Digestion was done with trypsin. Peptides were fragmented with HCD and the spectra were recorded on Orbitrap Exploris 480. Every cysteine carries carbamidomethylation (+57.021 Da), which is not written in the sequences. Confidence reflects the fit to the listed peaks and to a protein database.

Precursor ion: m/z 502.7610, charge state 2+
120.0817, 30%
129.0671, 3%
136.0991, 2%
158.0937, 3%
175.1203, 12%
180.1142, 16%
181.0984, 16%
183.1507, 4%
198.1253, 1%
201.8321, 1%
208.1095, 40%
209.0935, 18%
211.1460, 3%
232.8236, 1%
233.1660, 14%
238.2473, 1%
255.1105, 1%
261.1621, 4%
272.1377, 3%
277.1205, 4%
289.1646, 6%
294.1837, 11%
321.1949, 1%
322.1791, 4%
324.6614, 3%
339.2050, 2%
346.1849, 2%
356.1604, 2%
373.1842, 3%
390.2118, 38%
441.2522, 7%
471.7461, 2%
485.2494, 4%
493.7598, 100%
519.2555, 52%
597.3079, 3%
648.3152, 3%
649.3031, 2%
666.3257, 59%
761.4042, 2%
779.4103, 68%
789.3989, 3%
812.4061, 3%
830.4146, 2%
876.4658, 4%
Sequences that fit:
1) QPLFETNR (confident)
Formula: C44H69N13O14; Monoisotopic mass: 1003.5087 Da; Intensity explained: 87%; Bond coverage: 7 of 7; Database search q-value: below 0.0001; Measured neutral mass: 1003.507 Da
Fragment annotation: 175.12 -> y1, 289.16 -> y2, 390.21 -> y3, 519.26 -> y4, 666.33 -> y5, 779.41 -> y6, 876.47 -> y7, 339.21 -> b3, 830.41 -> b7, 158.09 -> y1-NH3, 272.14 -> y2-NH3, 373.18 -> y3-NH3, 648.32 -> y5-H2O, 649.30 -> y5-NH3, 324.66 -> y5-H2O(2+), 761.40 -> y6-H2O, 208.11 -> b2-H2O, 209.09 -> b2-NH3, 321.19 -> b3-H2O, 322.18 -> b3-NH3, 597.31 -> b5-H2O, 812.41 -> b7-H2O, 198.13 -> a2, 493.76 -> prec-H2O(2+), 183.15 -> int. PL-CO, 211.15 -> int. PL, 233.17 -> int. LF-CO, 261.16 -> int. LF, 277.12 -> int. FE, 120.08 -> F immonium